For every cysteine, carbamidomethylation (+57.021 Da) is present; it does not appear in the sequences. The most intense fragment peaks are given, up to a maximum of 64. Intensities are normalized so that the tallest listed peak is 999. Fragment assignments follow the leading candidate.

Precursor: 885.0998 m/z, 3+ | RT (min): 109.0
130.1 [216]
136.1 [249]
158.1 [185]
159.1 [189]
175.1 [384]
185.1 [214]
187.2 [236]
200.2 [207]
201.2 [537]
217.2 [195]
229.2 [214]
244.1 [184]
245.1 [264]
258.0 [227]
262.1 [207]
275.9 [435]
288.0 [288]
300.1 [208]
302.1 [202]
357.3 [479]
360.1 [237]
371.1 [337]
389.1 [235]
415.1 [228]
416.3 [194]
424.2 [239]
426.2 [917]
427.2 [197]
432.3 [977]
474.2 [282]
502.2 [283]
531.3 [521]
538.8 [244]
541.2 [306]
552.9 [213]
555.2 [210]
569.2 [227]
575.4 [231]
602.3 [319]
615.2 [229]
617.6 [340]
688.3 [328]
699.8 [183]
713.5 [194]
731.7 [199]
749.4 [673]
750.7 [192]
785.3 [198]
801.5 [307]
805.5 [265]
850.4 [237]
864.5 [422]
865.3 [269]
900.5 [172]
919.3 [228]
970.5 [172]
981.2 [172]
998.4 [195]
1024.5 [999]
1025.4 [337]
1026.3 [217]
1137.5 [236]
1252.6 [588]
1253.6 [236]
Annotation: 175.1 [y1 +R], 262.1 [y2 +S], 432.3 [y4 +GL], 531.3 [y5 +V], 602.3 [y6 +A], 749.4 [y7 +F], 864.5 [y8 +D], 1024.5 [y9 +C], 1137.5 [y10 +I], 1252.6 [y11 +D], 302.1 [b3 +ITS], 502.2 [b5 +EA], 801.5 [b8 +LGE], 900.5 [b9 +V], 244.1 [y2-H2O], 245.1 [y2-NH3], 187.2 [a2], 474.2 [a5], 865.3 [y8+i], 1025.4 [y9+i], 1253.6 [y11+i]
Leading candidate: ITSEALGEVQEMIDICDFAVGLSR - 99%
Chemical formula: C113H185N29O40S2
Explained intensity: 42%
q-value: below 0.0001
Protein: aldehyde dehydrogenase (NAD(+)) (pcd, I7G4T8)
Protein positions: 125-148
Measured neutral mass: 2652.278 Da
Residues whose order the peaks leave open: I1-S3, E4-A5, L6-E8, Q10-I13, G21-L22

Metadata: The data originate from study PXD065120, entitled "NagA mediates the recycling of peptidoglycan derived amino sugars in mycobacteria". The sample was taken from Mycolicibacterium smegmatis. Whole-cell proteomics of Mycobacterium smegmatis wild type and a nagA deletion mutant grown in 7H9 medium to mid-exponential phase. The study asks how loss of the GlcNAc-6-P deacetylase NagA changes cell wall related protein abundance. Experimental condition: material: whole cells; medium: Middlebrook 7H9; time: mid-exponential phase (OD600 0.8); genotype: nagA deletion mutant. Digest: trypsin. For these measurements the instrument was Orbitrap Fusion. Low-resolution MS/MS; allow 0.5 m/z on fragment masses.